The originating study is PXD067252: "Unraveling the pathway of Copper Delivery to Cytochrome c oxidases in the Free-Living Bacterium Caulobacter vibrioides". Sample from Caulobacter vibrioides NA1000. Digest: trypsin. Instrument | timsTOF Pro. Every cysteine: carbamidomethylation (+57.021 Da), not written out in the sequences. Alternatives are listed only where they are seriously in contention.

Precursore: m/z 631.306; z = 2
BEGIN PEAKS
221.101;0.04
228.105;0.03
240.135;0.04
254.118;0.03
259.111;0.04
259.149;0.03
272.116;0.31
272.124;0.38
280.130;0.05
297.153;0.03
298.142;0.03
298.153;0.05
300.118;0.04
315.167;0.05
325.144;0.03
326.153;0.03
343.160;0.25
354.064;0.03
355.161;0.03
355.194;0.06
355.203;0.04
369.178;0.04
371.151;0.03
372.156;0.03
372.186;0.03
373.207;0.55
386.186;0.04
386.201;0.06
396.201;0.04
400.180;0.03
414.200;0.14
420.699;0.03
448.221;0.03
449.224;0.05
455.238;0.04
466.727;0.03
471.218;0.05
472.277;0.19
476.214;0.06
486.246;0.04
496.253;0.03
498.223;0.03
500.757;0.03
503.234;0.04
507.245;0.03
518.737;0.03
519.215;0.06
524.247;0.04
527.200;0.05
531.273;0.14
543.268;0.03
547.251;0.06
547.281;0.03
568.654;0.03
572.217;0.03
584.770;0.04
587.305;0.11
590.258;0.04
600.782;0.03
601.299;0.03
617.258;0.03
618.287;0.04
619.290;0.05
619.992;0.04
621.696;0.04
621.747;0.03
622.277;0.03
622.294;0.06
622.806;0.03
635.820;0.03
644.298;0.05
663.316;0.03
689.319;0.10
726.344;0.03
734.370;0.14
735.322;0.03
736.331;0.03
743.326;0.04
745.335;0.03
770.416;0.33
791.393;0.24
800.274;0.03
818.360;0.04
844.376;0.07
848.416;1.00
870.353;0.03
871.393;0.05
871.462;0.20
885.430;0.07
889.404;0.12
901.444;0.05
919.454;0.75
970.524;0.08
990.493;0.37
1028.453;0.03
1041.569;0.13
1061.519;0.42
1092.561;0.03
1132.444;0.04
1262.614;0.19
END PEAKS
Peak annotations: 373.207: y3; 472.277: y4; 587.305: y5; 734.370: y6; 791.393: y7; 396.201: y7^2; 848.416: y8; 919.454: y9; 990.493: y10; 1061.519: y11; 531.273: y11^2; 272.124: b3; 343.160: b4; 414.200: b5; 471.218: b6; 889.404: b10; 355.194: y3-18; 901.444: y9-18; 254.118: b3-18; 871.393: b10-18; 315.167: a4; 386.201: a5; 622.294: prec-18^2
Suggested sequence: AEAAAGGFDVPEK
P(correct): 0.99
Modified residues: none | Explained intensity: 57% | Bond coverage: 9 of 12 | Source protein: Ribonucleoside-diphosphate reductase (CCNA_03607, A0A0H3CC10) | Taxon: Caulobacter vibrioides | Order not shown by the fragments: A1-E2, P11-K13